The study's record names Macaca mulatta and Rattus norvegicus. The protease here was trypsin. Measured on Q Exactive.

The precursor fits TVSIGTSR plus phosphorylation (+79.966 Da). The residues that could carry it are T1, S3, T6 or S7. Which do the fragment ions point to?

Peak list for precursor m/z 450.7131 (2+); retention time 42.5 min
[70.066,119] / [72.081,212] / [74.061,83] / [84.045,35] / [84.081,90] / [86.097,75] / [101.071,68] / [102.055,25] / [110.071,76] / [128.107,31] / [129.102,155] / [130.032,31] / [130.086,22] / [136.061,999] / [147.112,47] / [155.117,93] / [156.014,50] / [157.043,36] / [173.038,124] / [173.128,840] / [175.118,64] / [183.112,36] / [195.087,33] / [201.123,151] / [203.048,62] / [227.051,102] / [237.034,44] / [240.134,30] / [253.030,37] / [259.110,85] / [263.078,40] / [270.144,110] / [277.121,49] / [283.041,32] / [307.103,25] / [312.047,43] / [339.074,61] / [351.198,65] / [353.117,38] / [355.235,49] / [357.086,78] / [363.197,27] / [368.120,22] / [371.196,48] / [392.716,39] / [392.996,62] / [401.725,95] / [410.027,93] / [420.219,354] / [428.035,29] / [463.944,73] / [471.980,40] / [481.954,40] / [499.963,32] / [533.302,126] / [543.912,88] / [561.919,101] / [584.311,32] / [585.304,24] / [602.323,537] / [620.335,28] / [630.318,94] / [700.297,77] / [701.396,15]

The peptide is TVS[+79.9663]IGTSR; the site is S3. Modification at S3 explains b2 at 201.123 and y6 at 700.297; modification at T1 does not. The fragment evidence, y3 at 363.197, y4 at 420.219 and y5 at 533.302, agrees with S3 but not with T6. A modification at S3 accounts for y3 at 363.197, y4 at 420.219 and y5 at 533.302, whereas one at S7 does not.

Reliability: confident
Annotation:
| m/z | ion |
|---|---|
| 72.08 | immonium V |
| 74.06 | a1 |
| 86.10 | immonium L/I |
| 173.13 | a2 |
| 175.12 | y1 |
| 183.11 | b2-H2O |
| 201.12 | b2 |
| 270.14 | b3-H3PO4 |
| 351.20 | y7-H3PO4 2+ |
| 363.20 | y3 |
| 368.12 | b3 |
| 401.73 | parent-H3PO4 2+ |
| 420.22 | y4 |
| 533.30 | y5 |
| 602.32 | y6-H3PO4 |
| 700.30 | y6 |
| 701.40 | y7-H3PO4 |